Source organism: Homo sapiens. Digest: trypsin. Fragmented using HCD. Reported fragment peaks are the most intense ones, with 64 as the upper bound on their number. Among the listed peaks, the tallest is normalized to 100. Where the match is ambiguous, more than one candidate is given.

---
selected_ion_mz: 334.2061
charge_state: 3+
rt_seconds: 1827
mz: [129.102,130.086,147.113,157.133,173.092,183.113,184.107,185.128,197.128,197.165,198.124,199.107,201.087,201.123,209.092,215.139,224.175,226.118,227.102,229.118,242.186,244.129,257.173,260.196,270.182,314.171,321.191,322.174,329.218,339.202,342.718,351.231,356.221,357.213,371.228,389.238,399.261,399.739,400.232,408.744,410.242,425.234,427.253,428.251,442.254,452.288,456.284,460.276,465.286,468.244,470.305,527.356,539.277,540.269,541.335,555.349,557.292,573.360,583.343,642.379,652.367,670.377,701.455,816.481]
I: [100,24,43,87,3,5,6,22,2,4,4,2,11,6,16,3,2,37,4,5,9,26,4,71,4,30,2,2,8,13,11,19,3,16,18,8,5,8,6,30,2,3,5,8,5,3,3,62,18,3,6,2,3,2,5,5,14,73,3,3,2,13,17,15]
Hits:
1. ALDKIAEIK (0.99)
Theoretical neutral mass: 999.5964 Da
Bond coverage: 8 of 8
Protein's organism: Homo sapiens
Measured neutral mass: 999.596 Da
Labelled peaks: 129.10 y1-18 | 157.13 a2 | 573.36 y5 | 260.20 y2 | 460.28 y4 | 147.11 y1 | 314.17 internal-IAE | 408.74 y7^2 | 244.13 internal-DK | 130.09 y1-17 | 185.13 b2 | 351.23 y6^2 | 465.29 y8^2 | 371.23 y3-18 | 701.46 y6 | 357.21 internal-LDK | 816.48 y7 | 342.72 y6-17^2 | 201.09 internal-AE | 242.19 y2-18 | 389.24 y3 | 428.25 b4 | 399.74 y7-18^2 | 201.12 internal-LD-28 | 400.23 y7-17^2 | 541.34 b5 | 555.35 y5-18 | 229.12 internal-LD | 427.25 internal-IAEI | 456.28 y8-18^2 | 173.09 internal-AE-28 | 410.24 b4-18